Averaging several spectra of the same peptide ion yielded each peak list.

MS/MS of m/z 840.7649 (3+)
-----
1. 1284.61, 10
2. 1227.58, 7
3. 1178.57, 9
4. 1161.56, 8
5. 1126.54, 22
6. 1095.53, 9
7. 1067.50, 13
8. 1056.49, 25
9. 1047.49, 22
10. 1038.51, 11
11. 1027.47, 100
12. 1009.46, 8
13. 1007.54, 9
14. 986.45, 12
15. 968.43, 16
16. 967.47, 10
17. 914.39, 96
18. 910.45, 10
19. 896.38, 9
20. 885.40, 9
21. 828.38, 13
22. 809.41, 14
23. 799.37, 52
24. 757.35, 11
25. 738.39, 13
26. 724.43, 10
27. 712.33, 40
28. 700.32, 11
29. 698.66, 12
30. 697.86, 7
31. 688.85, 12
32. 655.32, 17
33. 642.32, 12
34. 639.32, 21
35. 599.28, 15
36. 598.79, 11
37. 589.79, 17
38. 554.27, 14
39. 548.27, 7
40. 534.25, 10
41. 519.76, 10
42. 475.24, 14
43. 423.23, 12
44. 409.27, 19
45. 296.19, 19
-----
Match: VVPIPAFDPATGAGTVLDSGTMFTR
How sure: 99%
Matched intensity: 64%
Residues the ladder does not order: P5-F7, D8-A10, T11-A13, F23-R25
Fragment assignments: 296.19 -> b(3), 409.27 -> b(4), 423.23 -> y(3), 554.27 -> y(4), 599.28 -> internal PAFDPA, 655.32 -> y(5), 712.33 -> y(6), 724.43 -> b(7), 799.37 -> y(7), 896.38 -> y(8)-18, 914.39 -> y(8), 1007.54 -> b(10), 1009.46 -> y(9)-18, 1027.47 -> y(9), 1047.49 -> y(21)-18^2, 1056.49 -> y(21)^2, 1126.54 -> y(10), 1161.56 -> y(23)^2, 1227.58 -> y(11), 1284.61 -> y(12)

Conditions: The biological source of the sample is Zea mays. Spectra were acquired by CID fragmentation.